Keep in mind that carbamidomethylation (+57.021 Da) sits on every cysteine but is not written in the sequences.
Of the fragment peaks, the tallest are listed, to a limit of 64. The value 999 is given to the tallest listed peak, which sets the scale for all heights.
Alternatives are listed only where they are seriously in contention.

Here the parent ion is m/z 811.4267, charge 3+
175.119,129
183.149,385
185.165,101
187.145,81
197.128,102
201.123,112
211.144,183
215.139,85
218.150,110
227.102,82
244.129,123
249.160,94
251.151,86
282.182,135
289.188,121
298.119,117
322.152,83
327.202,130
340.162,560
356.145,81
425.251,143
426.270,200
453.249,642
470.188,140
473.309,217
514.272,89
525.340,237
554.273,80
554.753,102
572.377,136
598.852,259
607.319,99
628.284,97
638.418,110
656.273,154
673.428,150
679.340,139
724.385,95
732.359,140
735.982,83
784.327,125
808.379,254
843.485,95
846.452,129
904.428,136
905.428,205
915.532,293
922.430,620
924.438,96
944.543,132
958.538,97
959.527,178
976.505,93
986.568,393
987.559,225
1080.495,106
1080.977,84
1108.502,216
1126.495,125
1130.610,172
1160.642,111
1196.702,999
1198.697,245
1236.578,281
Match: TTHLPEENWQPLANQTVLAAAK (confident, 99%)
Share of listed intensity explained: 64%; Backbone bonds with an ion: 14 of 21; Observed mass: 2431.258 Da
Fragment ions:
175.119,129 n/a
183.149,385 int(LP-CO)
185.165,101 n/a
187.145,81 n/a
197.128,102 n/a
201.123,112 y2-NH3
211.144,183 int(LP)
215.139,85 n/a
218.150,110 y2
227.102,82 int(PE)
244.129,123 n/a
249.160,94 n/a
251.151,86 int(HL)
282.182,135 int(PLA)
289.188,121 y3
298.119,117 n/a
322.152,83 b3-H2O
327.202,130 int(LAAA)
340.162,560 b3
356.145,81 int(PEE)
425.251,143 a4
426.270,200 n/a
453.249,642 b4
470.188,140 int(PEEN)
473.309,217 y5
514.272,89 n/a
525.340,237 n/a
554.273,80 n/a
554.753,102 b9++
572.377,136 y6
598.852,259 y12++
607.319,99 n/a
628.284,97 n/a
638.418,110 n/a
656.273,154 int(PEENW)
673.428,150 y7
679.340,139 b6
724.385,95 n/a
732.359,140 n/a
735.982,83 n/a
784.327,125 int(PEENWQ)
808.379,254 b7
843.485,95 n/a
846.452,129 n/a
904.428,136 b8-H2O
905.428,205 n/a
915.532,293 y9
922.430,620 b8
924.438,96 n/a
944.543,132 n/a
958.538,97 n/a
959.527,178 n/a
976.505,93 n/a
986.568,393 y10
987.559,225 n/a
1080.495,106 n/a
1080.977,84 n/a
1108.502,216 b9
1126.495,125 n/a
1130.610,172 n/a
1160.642,111 n/a
1196.702,999 y12
1198.697,245 n/a
1236.578,281 b10

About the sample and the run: Proteins were subjected to digestion with trypsin. The spectra were recorded with HCD fragmentation.